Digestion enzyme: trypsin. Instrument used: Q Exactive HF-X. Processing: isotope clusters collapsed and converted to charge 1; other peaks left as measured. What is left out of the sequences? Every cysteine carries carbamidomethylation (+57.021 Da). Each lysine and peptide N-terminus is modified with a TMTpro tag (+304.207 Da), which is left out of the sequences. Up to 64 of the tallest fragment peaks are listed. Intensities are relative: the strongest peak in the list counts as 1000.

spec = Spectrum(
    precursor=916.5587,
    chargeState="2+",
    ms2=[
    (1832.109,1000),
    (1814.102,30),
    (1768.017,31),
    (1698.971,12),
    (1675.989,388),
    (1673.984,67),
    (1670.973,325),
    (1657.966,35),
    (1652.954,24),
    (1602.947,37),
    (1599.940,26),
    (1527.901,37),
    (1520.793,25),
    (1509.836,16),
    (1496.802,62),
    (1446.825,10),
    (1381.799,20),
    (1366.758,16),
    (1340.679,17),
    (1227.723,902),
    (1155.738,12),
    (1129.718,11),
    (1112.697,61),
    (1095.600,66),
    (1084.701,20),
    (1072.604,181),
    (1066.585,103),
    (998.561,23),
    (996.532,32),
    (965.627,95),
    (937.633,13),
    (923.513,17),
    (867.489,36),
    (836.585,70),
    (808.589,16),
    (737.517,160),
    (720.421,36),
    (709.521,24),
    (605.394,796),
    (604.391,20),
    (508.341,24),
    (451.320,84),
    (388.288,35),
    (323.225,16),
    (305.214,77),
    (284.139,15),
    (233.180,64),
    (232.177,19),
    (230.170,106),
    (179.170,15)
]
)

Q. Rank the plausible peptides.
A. KVEFDPGK, probability 99%

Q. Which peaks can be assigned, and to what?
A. 1832.109 -> precursor, 1227.723 -> b5, 605.394 -> y3, 737.517 -> b1, 965.627 -> b3, 451.320 -> y1, 305.214 -> cleaved tag, 836.585 -> b2, 1095.600 -> y7, 1112.697 -> b4, 867.489 -> y5, 720.421 -> y4, 996.532 -> y6, 508.341 -> y2, 709.521 -> a1, 1381.799 -> b7, 1084.701 -> a4, 808.589 -> a2, 937.633 -> a3

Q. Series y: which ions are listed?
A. y1, y2, y3, y4, y5, y6 and y7.

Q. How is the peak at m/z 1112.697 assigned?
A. m/z 1112.697 = b4; the first 4 residues (KVEF), charge 1+.

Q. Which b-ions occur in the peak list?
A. b1, b2, b3, b4, b5 and b7.